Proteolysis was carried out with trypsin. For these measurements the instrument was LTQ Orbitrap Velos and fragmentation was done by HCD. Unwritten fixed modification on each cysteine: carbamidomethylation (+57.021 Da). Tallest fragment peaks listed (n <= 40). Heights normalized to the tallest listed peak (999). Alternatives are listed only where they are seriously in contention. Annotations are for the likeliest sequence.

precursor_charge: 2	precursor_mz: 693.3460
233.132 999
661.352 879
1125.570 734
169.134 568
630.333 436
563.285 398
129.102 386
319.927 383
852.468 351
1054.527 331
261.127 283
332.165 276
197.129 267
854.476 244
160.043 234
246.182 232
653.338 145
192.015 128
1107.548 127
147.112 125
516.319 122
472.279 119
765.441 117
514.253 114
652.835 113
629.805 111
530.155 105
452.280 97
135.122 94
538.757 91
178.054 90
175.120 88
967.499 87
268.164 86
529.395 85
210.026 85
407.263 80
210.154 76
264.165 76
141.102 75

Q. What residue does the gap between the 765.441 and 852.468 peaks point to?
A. The peaks are 87.027 apart, matching serine (S) with residue mass 87.032.

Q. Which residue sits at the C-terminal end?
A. Lysine [K].

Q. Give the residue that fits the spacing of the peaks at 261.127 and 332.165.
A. A difference of 71.038 is observed; it matches alanine (A), residue mass 71.037.

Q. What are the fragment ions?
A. y1 = 147.112, y2 = 246.182, y4 = 472.279, y6 = 765.441, y7 = 852.468, y8 = 967.499, y9 = 1054.527, y10 = 1125.570, y10++ = 563.285, b2 = 261.127, b3 = 332.165, y1-H2O = 129.102, y10-H2O = 1107.548, b2-CH4SO = 197.129, b3-CH4SO = 268.164, a2 = 233.132, precursor-CH4SO++ = 661.352

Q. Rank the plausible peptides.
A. M[+15.9949]IASDSHRPEVK
Match probability: 0.99

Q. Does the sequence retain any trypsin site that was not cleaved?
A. No missed cleavages.

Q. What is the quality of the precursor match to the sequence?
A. By calculation the m/z is 693.3457, which means an error of +0.4 ppm.